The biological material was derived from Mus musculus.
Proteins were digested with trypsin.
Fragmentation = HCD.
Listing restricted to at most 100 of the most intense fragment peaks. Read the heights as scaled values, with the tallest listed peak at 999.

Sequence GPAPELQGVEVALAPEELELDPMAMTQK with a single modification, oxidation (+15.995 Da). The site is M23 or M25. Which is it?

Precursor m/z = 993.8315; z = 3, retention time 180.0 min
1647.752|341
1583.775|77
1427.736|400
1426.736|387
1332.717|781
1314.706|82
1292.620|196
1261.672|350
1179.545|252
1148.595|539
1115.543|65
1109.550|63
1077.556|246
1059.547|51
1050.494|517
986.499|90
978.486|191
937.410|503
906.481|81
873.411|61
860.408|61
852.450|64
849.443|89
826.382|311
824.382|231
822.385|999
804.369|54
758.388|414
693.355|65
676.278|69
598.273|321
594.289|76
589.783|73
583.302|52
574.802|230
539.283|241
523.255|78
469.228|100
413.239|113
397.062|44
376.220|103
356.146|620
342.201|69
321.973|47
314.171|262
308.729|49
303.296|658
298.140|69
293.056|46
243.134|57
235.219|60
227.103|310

Agreement with y4 at 523.255 and y5 at 594.289 is found for M25 but not for M23. The residue carrying it is M25: GPAPELQGVEVALAPEELELDPMAM(ox)TQK.

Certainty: 98%
Annotation: int. PE at 227.103, int. EL at 243.134, int. APE at 298.140, int. PEE at 356.146, y3 at 376.220, int. EVAL at 413.239, int. PEEL at 469.228, y4 at 523.255, y5 at 594.289, int. PEELE at 598.273, int. PMAM(ox)TQ at 676.278, b7 at 693.355, y7-CH4SO at 758.388, y7-H2O at 804.369, y7 at 822.385, y14++ at 824.382, b9 at 849.443, y8-CH4SO at 873.411, y8 at 937.410, b10 at 978.486, y9-CH4SO at 986.499, y9 at 1050.494, b11-H2O at 1059.547, b11 at 1077.556, y20++ at 1115.543, b12 at 1148.595, y10 at 1179.545, b13 at 1261.672, y11 at 1292.620, b14-H2O at 1314.706, b14 at 1332.717, y14 at 1647.752